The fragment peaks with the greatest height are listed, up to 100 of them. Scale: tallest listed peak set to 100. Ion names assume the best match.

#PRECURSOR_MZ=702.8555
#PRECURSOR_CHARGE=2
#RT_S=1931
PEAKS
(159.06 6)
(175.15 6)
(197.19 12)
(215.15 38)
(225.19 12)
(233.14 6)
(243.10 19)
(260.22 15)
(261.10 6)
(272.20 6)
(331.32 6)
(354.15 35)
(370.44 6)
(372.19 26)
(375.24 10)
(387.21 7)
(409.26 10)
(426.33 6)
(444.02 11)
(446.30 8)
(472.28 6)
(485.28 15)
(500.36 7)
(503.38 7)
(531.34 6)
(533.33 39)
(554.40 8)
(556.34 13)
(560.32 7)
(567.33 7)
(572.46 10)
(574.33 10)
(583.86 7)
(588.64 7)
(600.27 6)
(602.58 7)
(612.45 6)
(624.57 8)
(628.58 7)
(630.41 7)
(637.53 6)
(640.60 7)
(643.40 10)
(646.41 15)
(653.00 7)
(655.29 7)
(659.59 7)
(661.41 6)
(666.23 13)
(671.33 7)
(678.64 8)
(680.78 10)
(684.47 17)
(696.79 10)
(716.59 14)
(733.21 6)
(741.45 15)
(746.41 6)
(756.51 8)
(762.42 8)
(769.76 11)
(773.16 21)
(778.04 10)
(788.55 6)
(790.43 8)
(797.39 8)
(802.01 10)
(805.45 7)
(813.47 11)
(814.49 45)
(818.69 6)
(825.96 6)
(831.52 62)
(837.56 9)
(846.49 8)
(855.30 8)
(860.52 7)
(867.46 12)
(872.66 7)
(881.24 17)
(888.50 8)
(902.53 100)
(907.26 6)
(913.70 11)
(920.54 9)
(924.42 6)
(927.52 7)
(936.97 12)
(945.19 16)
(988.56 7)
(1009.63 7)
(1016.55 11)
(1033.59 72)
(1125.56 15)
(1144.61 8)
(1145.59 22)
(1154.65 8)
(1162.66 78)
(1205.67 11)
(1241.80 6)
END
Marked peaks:
* 215.15 = a2
* 225.19 = b2-H2O
* 243.10 = b2
* 260.22 = y2
* 354.15 = b3-H2O
* 372.19 = b3
* 375.24 = y3
* 446.30 = y4
* 485.28 = b4-H2O
* 503.38 = b4
* 533.33 = y5
* 556.34 = b5-H2O
* 574.33 = b5
* 646.41 = y6
* 741.45 = b7-H2O
* 813.47 = y8-H2O
* 814.49 = y8-NH3
* 831.52 = y8
* 902.53 = y9
* 1016.55 = y10-NH3
* 1033.59 = y10
* 1144.61 = y11-H2O
* 1145.59 = b11
* 1162.66 = y11
Likeliest peptide: EIEMAQGLSADIK
Posterior probability: 0.99
Molecular formula: C59H101N15O22S
Monoisotopic mass: 1403.6966 Da
Precursor neutral mass: 1403.696 Da
Residues whose order the peaks leave open: E1-I2, Q6-G7, I12-K13

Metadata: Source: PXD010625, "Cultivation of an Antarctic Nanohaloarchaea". Sample details: run type: fraction series; organism: Candidatus Nanohaloarchaeum antarcticus with Halorubrum lacusprofundi (enrichment co-culture); material: cells (whole cell protein extract); extract: SDS-PAGE gel slice, in-gel trypsin digest; fraction: gel slice 95-175 kDa. Proteolytic enzyme: trypsin. MS/MS acquired on Orbitrap Fusion Lumos. MS2 resolution: low (0.5 m/z tolerance).